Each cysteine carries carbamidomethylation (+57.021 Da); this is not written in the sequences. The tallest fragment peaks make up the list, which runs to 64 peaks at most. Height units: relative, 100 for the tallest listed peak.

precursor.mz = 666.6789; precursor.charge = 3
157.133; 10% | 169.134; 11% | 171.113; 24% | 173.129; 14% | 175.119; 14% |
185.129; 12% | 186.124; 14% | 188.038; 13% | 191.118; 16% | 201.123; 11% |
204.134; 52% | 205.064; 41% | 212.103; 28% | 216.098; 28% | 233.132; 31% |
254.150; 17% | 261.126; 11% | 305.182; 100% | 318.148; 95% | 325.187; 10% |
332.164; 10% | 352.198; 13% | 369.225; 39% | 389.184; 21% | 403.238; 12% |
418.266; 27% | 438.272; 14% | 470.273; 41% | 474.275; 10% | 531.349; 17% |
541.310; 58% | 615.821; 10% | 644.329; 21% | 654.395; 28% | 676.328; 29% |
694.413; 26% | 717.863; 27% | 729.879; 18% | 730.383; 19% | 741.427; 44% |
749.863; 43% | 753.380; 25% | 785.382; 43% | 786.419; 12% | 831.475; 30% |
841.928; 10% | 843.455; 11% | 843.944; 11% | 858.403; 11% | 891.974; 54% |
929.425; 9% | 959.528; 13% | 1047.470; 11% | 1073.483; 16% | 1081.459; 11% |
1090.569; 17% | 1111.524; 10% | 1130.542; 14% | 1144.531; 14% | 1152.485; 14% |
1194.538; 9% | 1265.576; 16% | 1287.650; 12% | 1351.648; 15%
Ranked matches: {"TNPNLGLEPDALSLATPPR with a sodium ion in place of a proton (+21.982 Da) (unlocalised)": 0.90}
Neutral mass: 1997.015 Da
Peak assignments: y5 (541.310), y17(2+) (891.974), y7 (741.427), y4 (470.273), y3 (369.225), y6 (654.395), b2 (216.098), y14(2+)+i (730.383), y14(2+) (729.879), b10 (1073.483), y1 (175.119), b11 (1144.531), y3-NH3 (352.198), y15(2+) (786.419), internal-PNL (325.187)

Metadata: Protease: trypsin. Recorded on Q Exactive.